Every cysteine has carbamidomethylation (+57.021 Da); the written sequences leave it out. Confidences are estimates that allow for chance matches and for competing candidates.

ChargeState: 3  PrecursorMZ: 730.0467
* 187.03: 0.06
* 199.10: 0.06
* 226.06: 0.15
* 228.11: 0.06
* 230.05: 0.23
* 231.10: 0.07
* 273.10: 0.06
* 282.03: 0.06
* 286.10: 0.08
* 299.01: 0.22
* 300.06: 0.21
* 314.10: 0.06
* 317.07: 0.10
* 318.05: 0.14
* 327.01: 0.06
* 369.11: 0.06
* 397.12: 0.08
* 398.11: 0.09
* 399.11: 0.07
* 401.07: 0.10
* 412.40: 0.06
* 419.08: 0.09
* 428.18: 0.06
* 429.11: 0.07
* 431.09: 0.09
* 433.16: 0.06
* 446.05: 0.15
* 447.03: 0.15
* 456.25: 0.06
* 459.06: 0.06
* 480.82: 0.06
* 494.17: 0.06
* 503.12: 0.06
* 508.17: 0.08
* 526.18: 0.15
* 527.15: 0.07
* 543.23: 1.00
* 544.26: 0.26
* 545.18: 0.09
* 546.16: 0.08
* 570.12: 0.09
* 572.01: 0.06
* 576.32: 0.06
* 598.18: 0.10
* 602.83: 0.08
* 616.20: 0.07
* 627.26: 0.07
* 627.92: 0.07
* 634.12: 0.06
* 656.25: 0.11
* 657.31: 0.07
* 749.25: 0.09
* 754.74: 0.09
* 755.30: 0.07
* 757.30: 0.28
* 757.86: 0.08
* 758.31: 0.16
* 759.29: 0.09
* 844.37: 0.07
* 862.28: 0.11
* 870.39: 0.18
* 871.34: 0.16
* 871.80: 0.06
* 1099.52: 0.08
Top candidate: DNSFVADIINTQLTLPQGNK, probability 0.99
Mods: none
Calculated monoisotopic mass: 2187.1172 Da
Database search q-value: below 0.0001
Source protein: Type II and III secretion system protein (Tery_1609, Q115D6)
Position in protein: 63-82
Species: Trichodesmium erythraeum
Observed mass: 2187.118 Da
Peak identities:
mz,ion
318.05,y3
543.23,y5
656.25,y6
757.30,y7
870.39,y8
1099.52,y10
230.05,b2
317.07,b3
634.12,b6
749.25,b7
862.28,b8
871.80,b16^2
428.18,y4-H2O
429.11,y4-NH3
526.18,y5-NH3
598.18,y11-H2O^2
299.01,b3-H2O
616.20,b6-H2O
844.37,b8-H2O
757.86,b14-H2O^2
446.05,y4 or b4-H2O
527.15,y5-NH3 iso1
544.26,y5 iso1

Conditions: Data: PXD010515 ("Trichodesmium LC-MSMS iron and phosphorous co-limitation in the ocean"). Taxonomy: Trichodesmium erythraeum IMS101. Experimental condition: strain: IMS101. Enzyme used for proteolysis: trypsin. Instrument for these spectra: Orbitrap Fusion. Expect fragment mass errors of up to 0.5 m/z.